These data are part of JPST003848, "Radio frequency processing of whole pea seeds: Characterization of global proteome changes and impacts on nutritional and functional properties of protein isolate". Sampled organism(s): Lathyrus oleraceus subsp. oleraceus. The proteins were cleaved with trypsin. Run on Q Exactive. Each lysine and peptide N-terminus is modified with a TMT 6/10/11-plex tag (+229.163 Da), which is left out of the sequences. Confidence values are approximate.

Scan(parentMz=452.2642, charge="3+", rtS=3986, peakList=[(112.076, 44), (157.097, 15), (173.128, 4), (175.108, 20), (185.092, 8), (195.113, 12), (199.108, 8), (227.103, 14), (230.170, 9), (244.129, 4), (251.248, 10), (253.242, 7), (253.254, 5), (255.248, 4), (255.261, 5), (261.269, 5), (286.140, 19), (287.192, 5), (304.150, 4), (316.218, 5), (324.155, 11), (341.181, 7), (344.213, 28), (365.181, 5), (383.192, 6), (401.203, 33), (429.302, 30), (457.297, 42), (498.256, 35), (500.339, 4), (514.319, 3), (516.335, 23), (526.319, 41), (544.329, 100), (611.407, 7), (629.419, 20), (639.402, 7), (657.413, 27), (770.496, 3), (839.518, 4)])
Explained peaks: 287.192: b(1)+ | 344.213: b(2)+ | 457.297: b(3)+ | 544.329: b(4)+ | 657.413: b(5)+ | 770.496: b(6)+ | 341.181: y(6)-NH3++ | 526.319: b(4)-H2O+ | 639.402: b(5)-H2O+ | 839.518: b(7)-H2O+ | 316.218: a(2)+ | 429.302: a(3)+ | 516.335: a(4)+ | 629.419: a(5)+ | 157.097: internal-SP-CO | 185.092: internal-SP | 195.113: internal-PP | 199.108: internal-PE-CO | 227.103: internal-PE | 324.155: internal-PPE | 230.170: tag ion
Rank 1: GGLSIISPPER
Probability: 90%
Modified residues: only the fixed ones
Formula: C57[13C]4H104N15[15N]O18
Mass error: -8.2 ppm
Cleavages seen: 6 of 10
Neutral mass: 1353.771 Da
Residues the ladder does not order: S7-R11